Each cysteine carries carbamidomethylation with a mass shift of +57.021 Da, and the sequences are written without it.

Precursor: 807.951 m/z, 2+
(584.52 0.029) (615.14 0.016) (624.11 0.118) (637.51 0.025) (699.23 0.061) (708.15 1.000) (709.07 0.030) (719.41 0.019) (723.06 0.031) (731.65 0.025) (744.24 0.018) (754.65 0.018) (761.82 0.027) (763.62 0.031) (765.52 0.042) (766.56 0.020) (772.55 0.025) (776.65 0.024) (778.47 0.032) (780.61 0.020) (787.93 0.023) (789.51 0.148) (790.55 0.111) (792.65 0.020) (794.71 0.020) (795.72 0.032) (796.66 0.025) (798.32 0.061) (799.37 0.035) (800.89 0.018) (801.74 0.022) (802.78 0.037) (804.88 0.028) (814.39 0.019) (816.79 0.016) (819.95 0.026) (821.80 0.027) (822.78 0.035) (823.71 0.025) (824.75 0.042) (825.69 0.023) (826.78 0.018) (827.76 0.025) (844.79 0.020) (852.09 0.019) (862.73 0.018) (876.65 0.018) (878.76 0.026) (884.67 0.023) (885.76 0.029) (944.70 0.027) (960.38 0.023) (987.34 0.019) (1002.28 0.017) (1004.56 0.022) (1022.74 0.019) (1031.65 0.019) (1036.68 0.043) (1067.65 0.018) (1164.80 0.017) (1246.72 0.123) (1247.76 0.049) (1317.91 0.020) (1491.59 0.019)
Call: SLPAPLGTIGAWLYR
P(correct): 95%
Chemical formula: C77H119N19O19 | Matched intensity: 47% | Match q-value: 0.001 | Protein match: Nesprin-1 (Syne1, Q6ZWR6) | Species: Mus musculus | Precursor neutral mass: 1613.887 Da
Peaks accounted for:
(584.52 0.029)[?] (615.14 0.016)[?] (624.11 0.118)[y11^2] (637.51 0.025)[y4] (699.23 0.061)[?] (708.15 1.000)[y13^2 or y5] (709.07 0.030)[?] (719.41 0.019)[?] (723.06 0.031)[?] (731.65 0.025)[?] (744.24 0.018)[?] (754.65 0.018)[?] (761.82 0.027)[?] (763.62 0.031)[?] (765.52 0.042)[y6] (766.56 0.020)[y6 13C] (772.55 0.025)[?] (776.65 0.024)[?] (778.47 0.032)[?] (780.61 0.020)[?] (787.93 0.023)[?] (789.51 0.148)[?] (790.55 0.111)[?] (792.65 0.020)[?] (794.71 0.020)[?] (795.72 0.032)[?] (796.66 0.025)[?] (798.32 0.061)[?] (799.37 0.035)[?] (800.89 0.018)[?] (801.74 0.022)[?] (802.78 0.037)[?] (804.88 0.028)[?] (814.39 0.019)[?] (816.79 0.016)[?] (819.95 0.026)[?] (821.80 0.027)[?] (822.78 0.035)[?] (823.71 0.025)[?] (824.75 0.042)[?] (825.69 0.023)[?] (826.78 0.018)[?] (827.76 0.025)[?] (844.79 0.020)[?] (852.09 0.019)[?] (862.73 0.018)[?] (876.65 0.018)[?] (878.76 0.026)[?] (884.67 0.023)[?] (885.76 0.029)[?] (944.70 0.027)[?] (960.38 0.023)[?] (987.34 0.019)[?] (1002.28 0.017)[?] (1004.56 0.022)[?] (1022.74 0.019)[?] (1031.65 0.019)[?] (1036.68 0.043)[y9] (1067.65 0.018)[?] (1164.80 0.017)[?] (1246.72 0.123)[y11] (1247.76 0.049)[y11 13C] (1317.91 0.020)[?] (1491.59 0.019)[?]

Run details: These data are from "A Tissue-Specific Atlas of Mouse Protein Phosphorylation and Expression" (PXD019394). The sample originates from Mus musculus. The sample: run type: fraction series; material: brain; extract: whole proteome, in-gel tryptic digest; fraction: 1. The protein sample was treated with trypsin for digestion. The peptide ions were fragmented by CID; the mass spectrometer was LTQ Orbitrap. Low-resolution MS/MS; allow 0.5 m/z on fragment masses.